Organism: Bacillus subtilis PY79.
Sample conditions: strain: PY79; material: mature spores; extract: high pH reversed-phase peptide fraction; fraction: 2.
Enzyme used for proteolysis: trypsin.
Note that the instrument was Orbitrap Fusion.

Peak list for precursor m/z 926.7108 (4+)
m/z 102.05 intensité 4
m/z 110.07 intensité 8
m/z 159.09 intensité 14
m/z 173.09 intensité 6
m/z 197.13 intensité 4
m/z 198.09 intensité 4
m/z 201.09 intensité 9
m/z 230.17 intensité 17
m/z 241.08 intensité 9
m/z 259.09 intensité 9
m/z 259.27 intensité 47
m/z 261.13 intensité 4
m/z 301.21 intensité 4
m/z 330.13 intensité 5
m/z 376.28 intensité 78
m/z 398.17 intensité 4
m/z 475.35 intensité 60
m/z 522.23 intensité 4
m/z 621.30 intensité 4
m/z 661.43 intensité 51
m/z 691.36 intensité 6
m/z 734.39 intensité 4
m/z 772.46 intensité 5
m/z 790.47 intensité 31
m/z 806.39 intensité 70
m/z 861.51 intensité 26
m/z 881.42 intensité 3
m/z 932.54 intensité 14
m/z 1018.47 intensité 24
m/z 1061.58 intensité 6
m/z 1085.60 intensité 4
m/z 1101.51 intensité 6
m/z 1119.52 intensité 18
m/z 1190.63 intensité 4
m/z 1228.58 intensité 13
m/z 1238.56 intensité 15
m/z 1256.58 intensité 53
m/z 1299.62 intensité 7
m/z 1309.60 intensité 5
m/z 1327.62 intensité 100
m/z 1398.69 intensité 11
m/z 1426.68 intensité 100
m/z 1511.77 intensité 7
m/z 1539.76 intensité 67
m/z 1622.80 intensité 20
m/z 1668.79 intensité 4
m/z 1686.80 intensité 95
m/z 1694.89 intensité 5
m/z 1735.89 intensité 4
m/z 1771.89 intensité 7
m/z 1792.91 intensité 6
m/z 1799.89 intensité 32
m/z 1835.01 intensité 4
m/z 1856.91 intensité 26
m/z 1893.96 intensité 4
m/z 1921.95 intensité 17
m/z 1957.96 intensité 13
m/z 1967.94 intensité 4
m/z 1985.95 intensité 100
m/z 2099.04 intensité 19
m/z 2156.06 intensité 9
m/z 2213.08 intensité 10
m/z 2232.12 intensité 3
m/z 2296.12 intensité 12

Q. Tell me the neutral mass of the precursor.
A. 3702.814 Da [(m/z − 1.00728) × 4].

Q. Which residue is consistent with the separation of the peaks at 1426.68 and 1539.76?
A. Observed 113.08, residue mass 113.08, matched to leucine or isoleucine (L/I).

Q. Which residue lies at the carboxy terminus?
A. Lysine (K).

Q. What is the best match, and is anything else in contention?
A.
1) [TMT6plex]-AFNEDPDTHAVIM[Oxidation]IGEIGGTAEEEAAEWVK[TMT6plex] (high, 99%)

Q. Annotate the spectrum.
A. 102.05 [imm. E], 110.07 [imm. H], 159.09 [imm. W], 173.09 [int. TA], 201.09 [int. AE], 230.17 [whole tag], 241.08 [int. EE-H2O], 259.09 [int. EE], 261.13 [int. IM[Oxidation]], 301.21 [b1], 330.13 [int. AEE], 376.28 [y1], 475.35 [y2], 522.23 [int. PDTHA], 621.30 [int. PDTHAV], 661.43 [y3], 691.36 [b4], 772.46 [y4-H2O], 790.47 [y4], 806.39 [b5], 861.51 [y5], 932.54 [y6], 1018.47 [b7], 1061.58 [y7], 1101.51 [b8-H2O], 1119.52 [b8], 1190.63 [y8], 1228.58 [a9], 1238.56 [b9-H2O], 1256.58 [b9], 1299.62 [a10], 1309.60 [b10-H2O], 1327.62 [b10], 1398.69 [a11], 1426.68 [b11], 1511.77 [a12], 1539.76 [b12], 1622.80 [b13-CH4SO], 1668.79 [b13-H2O], 1686.80 [b13], 1735.89 [b14-CH4SO], 1771.89 [a14], 1792.91 [b15-CH4SO], 1799.89 [b14], 1856.91 [b15], 1921.95 [b16-CH4SO], 1957.96 [a16], 1967.94 [b16-H2O], 1985.95 [b16], 2099.04 [b17], 2156.06 [b18], 2213.08 [b19], 2296.12 [b20-H2O]

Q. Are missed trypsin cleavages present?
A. The peptide contains none.